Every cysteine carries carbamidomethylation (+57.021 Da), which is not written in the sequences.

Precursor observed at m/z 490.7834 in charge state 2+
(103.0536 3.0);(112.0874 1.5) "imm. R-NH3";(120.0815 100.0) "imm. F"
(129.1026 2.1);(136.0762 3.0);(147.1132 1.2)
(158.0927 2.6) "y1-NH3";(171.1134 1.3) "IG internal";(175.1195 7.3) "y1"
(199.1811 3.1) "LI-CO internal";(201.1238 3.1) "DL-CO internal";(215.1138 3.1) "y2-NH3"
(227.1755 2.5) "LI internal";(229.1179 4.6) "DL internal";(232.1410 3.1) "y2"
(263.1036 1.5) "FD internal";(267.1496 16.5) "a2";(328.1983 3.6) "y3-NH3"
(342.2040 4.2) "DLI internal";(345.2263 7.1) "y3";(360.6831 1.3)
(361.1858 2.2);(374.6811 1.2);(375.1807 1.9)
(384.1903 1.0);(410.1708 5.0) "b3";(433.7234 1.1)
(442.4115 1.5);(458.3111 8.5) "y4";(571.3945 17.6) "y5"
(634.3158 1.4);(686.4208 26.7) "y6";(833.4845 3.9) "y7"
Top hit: FFDLIIGR
Assignment confidence: secure, 99%
Runners-up: none in contention
PTMs: none | Bonds covered: 7 of 7 | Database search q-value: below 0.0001 | Stretches of unproven order: none

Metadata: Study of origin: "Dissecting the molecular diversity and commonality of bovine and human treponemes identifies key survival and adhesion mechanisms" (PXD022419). Sample conditions: material: cell pellet. Peptides were produced with trypsin as the protease. Instrument | Q Exactive.